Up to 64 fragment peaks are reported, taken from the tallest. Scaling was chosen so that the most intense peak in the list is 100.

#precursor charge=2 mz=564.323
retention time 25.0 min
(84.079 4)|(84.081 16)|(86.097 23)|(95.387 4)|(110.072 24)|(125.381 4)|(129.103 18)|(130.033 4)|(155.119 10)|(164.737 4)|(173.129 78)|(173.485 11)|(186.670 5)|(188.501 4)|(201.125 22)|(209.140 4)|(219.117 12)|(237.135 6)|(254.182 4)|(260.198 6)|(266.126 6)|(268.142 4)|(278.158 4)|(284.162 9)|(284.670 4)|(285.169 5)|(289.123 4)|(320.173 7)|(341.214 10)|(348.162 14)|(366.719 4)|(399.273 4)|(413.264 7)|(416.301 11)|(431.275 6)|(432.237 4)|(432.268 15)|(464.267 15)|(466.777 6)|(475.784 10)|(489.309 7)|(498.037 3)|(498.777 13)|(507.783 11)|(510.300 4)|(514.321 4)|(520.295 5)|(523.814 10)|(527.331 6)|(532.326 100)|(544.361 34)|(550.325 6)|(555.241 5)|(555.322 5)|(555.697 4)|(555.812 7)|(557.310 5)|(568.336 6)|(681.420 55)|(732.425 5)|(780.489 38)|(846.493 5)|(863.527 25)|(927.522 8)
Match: SLM[Oxidation]VHQRKL
Confidence in the match: 0.99
Alternative assignments: nothing close
Modified residues: oxidation on M3; Source protein: SWI/SNF-related matrix-associated actin-dependent regulator of chromatin subfamily E member 1 (SMARCE1, Q969G3); Position in protein: 233-241; Organism: Homo sapiens; Measured neutral mass: 1126.631 Da; Stretches of unproven order: S1-L2
Peak assignments:
m/z 532.326: parent-CH4SO²⁺
m/z 173.129: a(2)
m/z 681.420: y(5)
m/z 780.489: y(6)
m/z 544.361: y(4)
m/z 863.527: y(7)-CH4SO
m/z 110.072: imm. H
m/z 86.097: imm. L/I
m/z 201.125: b(2)
m/z 84.081: imm. K-NH3
m/z 464.267: y(7)²⁺
m/z 432.268: y(7)-CH4SO²⁺
m/z 348.162: b(3)
m/z 498.777: b(8)²⁺
m/z 416.301: y(3)
m/z 341.214: y(5)²⁺
m/z 284.162: b(3)-CH4SO
m/z 927.522: y(7)
m/z 413.264: internal QRK
m/z 555.812: parent-NH3²⁺
m/z 266.126: internal HQ
m/z 237.135: internal VH
m/z 527.331: y(4)-NH3
m/z 260.198: y(2)
m/z 550.325: internal HQRK
m/z 520.295: b(5)-CH4SO
m/z 555.322: parent-H2O²⁺
m/z 285.169: internal QR
m/z 399.273: y(3)-NH3
m/z 209.140: internal VH-CO

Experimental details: The origin of the sample is Homo sapiens. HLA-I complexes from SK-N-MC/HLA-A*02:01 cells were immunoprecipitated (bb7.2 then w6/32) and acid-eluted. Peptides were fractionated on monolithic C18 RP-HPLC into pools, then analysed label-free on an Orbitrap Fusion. Recorded for this sample: run type: fraction series; strain: SK-N-MC expressing HLA-A*02:01; material: cells; health: Ewing sarcoma; treatment: interferon gamma; dose: 100 IU/mL; time: 24 h; extract: HLA class I peptides (bb7.2 immunoprecipitation); fraction: 4. The analysis was done without digesting the sample with a protease. Fragmentation by HCD; spectra measured on Orbitrap Fusion.